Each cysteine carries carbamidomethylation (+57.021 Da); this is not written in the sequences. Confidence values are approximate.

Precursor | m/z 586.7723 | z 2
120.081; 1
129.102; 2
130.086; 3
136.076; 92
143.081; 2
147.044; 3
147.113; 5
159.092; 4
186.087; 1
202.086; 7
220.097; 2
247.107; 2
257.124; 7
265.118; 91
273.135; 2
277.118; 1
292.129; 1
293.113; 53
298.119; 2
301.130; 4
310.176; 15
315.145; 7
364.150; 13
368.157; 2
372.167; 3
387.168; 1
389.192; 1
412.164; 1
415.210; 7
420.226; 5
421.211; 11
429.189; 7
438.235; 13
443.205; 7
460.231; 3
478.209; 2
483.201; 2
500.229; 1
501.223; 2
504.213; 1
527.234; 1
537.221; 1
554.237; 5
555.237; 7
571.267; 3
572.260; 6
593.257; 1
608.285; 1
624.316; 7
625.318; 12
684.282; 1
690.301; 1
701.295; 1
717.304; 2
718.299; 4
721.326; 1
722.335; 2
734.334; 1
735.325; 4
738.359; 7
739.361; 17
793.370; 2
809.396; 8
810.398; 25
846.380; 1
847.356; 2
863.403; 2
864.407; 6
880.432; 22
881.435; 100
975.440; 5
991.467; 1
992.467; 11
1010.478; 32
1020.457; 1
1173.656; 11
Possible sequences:
  YEAANWQYK - 0.99
PTMs: none | Elemental formula: C55H73N13O16 | Monoisotopic mass: 1171.5298 Da | Explained intensity: 57% | Bond coverage: 7 of 8
Fragment ions: 147.113 is y1 | 310.176 is y2 | 438.235 is y3 | 624.316 is y4 | 738.359 is y5 | 809.396 is y6 | 880.432 is y7 | 293.113 is b2 | 364.150 is b3 | 129.102 is y1-H2O | 130.086 is y1-NH3 | 420.226 is y3-H2O | 421.211 is y3-NH3 | 721.326 is y5-NH3 | 863.403 is y7-NH3 | 991.467 is y8-H2O | 717.304 is b6-H2O | 265.118 is a2 | 143.081 is internal AA | 186.087 is internal AN | 257.124 is internal AAN | 273.135 is internal NW-CO | 292.129 is internal QY | 301.130 is internal NW | 315.145 is internal WQ | 372.167 is internal ANW | 429.189 is internal NWQ | 443.205 is internal AANW | 478.209 is internal WQY | 500.229 is internal ANWQ | 136.076 is imm(Y) | 159.092 is imm(W)

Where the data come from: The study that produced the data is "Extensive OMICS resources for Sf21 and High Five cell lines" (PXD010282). Species in the dataset: Spodoptera frugiperda and Trichoplusia ni. Sample conditions: strain: High Five; material: cells; extract: tryptic peptides, high pH reversed-phase prefractionated; method: MaxQuant Andromeda peak list, HCD FTMS. Digestion was done with trypsin. Where isotope peaks gave a fragment's charge, it was converted to its singly charged m/z.